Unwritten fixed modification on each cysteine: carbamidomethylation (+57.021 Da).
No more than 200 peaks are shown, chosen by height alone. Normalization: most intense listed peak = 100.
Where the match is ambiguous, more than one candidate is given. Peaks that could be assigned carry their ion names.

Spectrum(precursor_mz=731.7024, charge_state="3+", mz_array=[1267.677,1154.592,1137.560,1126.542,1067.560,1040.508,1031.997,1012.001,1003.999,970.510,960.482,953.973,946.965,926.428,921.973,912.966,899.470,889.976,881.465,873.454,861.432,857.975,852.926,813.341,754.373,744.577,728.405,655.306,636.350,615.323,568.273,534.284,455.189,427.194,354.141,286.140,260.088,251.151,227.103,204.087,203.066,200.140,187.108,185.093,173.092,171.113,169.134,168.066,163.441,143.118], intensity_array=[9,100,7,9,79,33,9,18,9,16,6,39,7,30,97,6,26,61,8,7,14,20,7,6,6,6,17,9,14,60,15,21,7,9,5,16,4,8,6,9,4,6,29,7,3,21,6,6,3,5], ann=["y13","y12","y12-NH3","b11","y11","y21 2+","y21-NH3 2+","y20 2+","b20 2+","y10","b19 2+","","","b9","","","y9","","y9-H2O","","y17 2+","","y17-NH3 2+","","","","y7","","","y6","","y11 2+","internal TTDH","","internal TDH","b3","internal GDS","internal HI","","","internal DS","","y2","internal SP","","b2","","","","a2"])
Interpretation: LGDSVTTDHISPAGNIARNSPA - 99%
Chemical formula: C91H149N29O34
Theoretical neutral mass: 2192.0822 Da
Precursor mass error: +1.5 ppm
Intensity explained: 63%
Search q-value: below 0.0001
Source protein: Cytoplasmic aconitate hydratase (Aco1, P28271)
Position in protein: 671-692
Stretches of unproven order: S4-V5, T6-H9, G14-N15, A17-N19, P21-A22

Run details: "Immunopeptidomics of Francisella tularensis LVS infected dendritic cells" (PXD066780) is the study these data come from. These peptides were analyzed without prior protease digestion. The peptides were measured on Q Exactive.